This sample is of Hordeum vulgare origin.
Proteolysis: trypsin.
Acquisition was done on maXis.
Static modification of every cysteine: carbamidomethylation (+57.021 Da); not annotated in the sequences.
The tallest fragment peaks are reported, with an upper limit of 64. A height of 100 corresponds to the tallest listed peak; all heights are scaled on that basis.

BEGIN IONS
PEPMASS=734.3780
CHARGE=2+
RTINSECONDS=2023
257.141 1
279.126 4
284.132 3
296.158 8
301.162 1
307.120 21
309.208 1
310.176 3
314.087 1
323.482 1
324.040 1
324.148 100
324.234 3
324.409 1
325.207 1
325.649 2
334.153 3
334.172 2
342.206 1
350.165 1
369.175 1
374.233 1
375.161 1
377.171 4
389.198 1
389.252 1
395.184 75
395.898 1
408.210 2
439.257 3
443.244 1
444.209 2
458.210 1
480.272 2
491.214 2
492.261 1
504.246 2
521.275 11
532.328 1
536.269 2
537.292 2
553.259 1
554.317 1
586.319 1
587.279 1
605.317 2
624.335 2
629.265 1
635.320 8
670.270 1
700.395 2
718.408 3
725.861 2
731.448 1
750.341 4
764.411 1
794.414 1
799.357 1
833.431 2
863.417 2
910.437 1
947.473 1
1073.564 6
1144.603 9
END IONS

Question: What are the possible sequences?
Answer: WHAPLIDNPNYK
How sure: almost certain

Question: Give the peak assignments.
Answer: 310.18: y2, 324.15: b2, 377.17: b3-H2O, 395.18: b3, 408.21: b7-H2O²⁺, 439.26: PLID internal, 504.25: y4-NH3, 521.28: y4, 537.29: y9²⁺, 605.32: b5, 635.32: y5, 700.40: b6-H2O, 718.41: b6, 725.86: p-NH3²⁺, 750.34: y6, 833.43: b7, 863.42: y7, 947.47: b8, 1073.56: y9, 1144.60: y10

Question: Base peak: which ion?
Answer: m/z 324.148 = b2; the first 2 residues (WH), charge 1+.

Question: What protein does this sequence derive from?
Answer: Predicted protein (LOC123405258, F2D3U6), residues 329 to 340 (shared; other genes: 2).